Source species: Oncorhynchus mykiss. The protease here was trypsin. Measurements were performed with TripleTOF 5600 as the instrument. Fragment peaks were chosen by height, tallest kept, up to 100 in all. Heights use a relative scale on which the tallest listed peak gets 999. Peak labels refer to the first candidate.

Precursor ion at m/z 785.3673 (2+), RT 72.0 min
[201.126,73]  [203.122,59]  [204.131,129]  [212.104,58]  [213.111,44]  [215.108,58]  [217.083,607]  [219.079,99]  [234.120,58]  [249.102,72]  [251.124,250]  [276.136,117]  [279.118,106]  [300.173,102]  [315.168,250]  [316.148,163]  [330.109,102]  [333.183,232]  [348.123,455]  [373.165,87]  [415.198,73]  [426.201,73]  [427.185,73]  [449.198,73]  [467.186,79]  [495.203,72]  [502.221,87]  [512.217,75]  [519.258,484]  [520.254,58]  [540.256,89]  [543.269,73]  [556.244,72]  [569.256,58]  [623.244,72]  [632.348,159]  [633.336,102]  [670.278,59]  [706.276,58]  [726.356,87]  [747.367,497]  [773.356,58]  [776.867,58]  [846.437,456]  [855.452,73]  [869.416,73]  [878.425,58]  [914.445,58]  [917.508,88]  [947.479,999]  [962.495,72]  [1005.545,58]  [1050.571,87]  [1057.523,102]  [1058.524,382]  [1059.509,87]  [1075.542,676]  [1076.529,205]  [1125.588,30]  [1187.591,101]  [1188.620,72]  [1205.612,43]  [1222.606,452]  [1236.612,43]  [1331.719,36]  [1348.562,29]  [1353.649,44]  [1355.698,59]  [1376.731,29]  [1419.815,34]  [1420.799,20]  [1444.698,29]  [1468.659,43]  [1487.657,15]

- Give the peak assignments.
  y2 +GK (204.131), y3 +E (333.183), y4 +W (519.258), y5 +L (632.348), y6 +D (747.367), y7 +V (846.437), y8 +T (947.479), y9 +Q (1075.542), y10 +F (1222.606), y11 +M (1353.649), y12 +D (1468.659), b2 +TD (217.083), b3 +M (348.123), b5 +FQ (623.244), y3-H2O (315.168), y3-NH3 (316.148), y4-NH3 (502.221), y9-H2O (1057.523), y9-NH3 (1058.524), b3-H2O (330.109), b6-H2O (706.276), b11-H2O (1348.562), precursor-NH3^2 (776.867), internal-FQ (276.136), internal-MF (279.118), internal-LW (300.173), internal-DLW (415.198)

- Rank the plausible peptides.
  - TDMFQTVDLWEGK: 99%

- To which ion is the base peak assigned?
  m/z 947.479 represents y8, namely the last 8 residues (TVDLWEGK), charge 1+.

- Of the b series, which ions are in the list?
  b2, b3 and b5.

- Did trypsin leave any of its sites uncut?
  It has none.

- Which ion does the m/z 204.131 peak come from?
  The ion y2 accounts for m/z 204.131: the last 2 residues (GK), charge 1+.